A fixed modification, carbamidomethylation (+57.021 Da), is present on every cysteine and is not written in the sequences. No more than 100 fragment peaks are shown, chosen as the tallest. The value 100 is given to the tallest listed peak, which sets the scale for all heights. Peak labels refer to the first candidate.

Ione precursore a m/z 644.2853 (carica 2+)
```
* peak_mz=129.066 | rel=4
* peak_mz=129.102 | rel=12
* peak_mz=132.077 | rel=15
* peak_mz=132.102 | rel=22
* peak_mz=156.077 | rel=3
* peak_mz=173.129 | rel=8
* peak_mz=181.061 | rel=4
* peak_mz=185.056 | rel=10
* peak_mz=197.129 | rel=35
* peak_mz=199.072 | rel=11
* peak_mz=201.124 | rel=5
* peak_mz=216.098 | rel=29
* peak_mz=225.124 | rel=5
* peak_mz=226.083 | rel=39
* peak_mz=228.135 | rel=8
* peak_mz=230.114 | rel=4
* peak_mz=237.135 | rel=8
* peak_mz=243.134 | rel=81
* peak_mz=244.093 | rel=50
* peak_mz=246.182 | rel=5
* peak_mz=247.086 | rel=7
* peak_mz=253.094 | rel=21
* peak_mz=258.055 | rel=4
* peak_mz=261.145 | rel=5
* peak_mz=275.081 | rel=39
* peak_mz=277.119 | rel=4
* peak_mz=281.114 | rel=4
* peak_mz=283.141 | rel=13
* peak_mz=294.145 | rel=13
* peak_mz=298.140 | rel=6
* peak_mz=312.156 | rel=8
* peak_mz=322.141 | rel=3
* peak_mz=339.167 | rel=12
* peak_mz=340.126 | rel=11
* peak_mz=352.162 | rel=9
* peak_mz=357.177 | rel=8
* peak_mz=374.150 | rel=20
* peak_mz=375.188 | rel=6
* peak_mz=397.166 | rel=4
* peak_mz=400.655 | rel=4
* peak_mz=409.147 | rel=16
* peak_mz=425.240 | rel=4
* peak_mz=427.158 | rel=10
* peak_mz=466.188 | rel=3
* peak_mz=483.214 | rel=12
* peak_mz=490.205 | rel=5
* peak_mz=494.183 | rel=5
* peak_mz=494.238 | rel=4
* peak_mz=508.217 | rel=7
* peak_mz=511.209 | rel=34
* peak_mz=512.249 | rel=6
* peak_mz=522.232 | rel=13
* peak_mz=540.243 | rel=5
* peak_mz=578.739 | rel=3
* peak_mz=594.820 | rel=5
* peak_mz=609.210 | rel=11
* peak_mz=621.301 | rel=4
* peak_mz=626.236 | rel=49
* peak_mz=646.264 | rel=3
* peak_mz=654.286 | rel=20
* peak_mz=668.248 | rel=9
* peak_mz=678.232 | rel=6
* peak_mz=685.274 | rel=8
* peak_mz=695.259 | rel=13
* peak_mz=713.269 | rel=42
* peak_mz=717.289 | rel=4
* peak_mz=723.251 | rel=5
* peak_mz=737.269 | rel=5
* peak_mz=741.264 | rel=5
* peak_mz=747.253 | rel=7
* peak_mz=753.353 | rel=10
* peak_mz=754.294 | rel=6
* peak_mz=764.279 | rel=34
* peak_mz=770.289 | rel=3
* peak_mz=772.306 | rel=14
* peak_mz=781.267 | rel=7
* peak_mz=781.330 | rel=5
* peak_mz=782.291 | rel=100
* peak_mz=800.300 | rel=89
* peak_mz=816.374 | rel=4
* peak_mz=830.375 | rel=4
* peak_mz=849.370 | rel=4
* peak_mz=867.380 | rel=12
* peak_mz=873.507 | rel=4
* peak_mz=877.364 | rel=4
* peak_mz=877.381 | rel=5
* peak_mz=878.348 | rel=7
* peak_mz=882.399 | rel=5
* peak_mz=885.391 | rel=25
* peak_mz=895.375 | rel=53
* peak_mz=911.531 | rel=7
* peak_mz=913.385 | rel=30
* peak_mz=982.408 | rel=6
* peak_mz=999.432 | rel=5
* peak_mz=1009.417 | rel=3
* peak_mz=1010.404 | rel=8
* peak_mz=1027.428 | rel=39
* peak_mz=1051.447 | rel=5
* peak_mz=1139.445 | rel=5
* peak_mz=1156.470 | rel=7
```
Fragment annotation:
- y1 +L, 132.10
- y2 +E, 261.15
- y3 +N, 375.19
- b2 +NC, 275.08
- b3 +V, 374.15
- b4 +H, 511.21
- b5 +D, 626.24
- b6 +S, 713.27
- b7 +S, 800.30
- b7++, 400.66
- b8 +I, 913.39
- b9 +N, 1027.43
- b10 +E, 1156.47
- b10++, 578.74
- y2-H2O, 243.13
- y3-H2O, 357.18
- b2-NH3, 258.06
- b4-NH3, 494.18
- b5-NH3, 609.21
- b6-H2O, 695.26
- b7-H2O, 782.29
- b8-H2O, 895.38
- b9-H2O, 1009.42
- b9-NH3, 1010.40
- b10-NH3, 1139.45
- a2, 247.09
- a4, 483.21
- a6, 685.27
- a7, 772.31
- a8, 885.39
- a9, 999.43
- internal SI-CO, 173.13
- internal SI, 201.12
- internal NE-CO, 216.10
- internal NE-H2O, 226.08
- internal IN, 228.14
- internal VH, 237.14
- internal NE, 244.09
- internal HD, 253.09
- internal HDS, 340.13
- internal VHD, 352.16
- internal CVH, 397.17
- internal HDSS, 427.16
Best candidate: NCVHDSSINEL
How sure: almost certain, 99%
Mass error: -0.1 ppm; Taxon: Caenorhabditis elegans; Neutral mass: 1286.556 Da; Residues whose order the peaks leave open: N1-C2

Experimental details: Organism of origin: Caenorhabditis elegans. Experimental condition: strain: syp-4::ha(ie29); gfp::cosa-1(meIs8); genotype: HA-tagged SYP-4, GFP-tagged COSA-1; material: meiotic nuclei from germline; time: young adult (48 hours after L1); medium: peptone-enriched nematode growth medium with E. coli OP50; treatment: bait: anti-HA antibody (SYP-4::HA); extract: anti-HA immunoprecipitation, in-gel digestion. Proteolysis: chymotrypsin.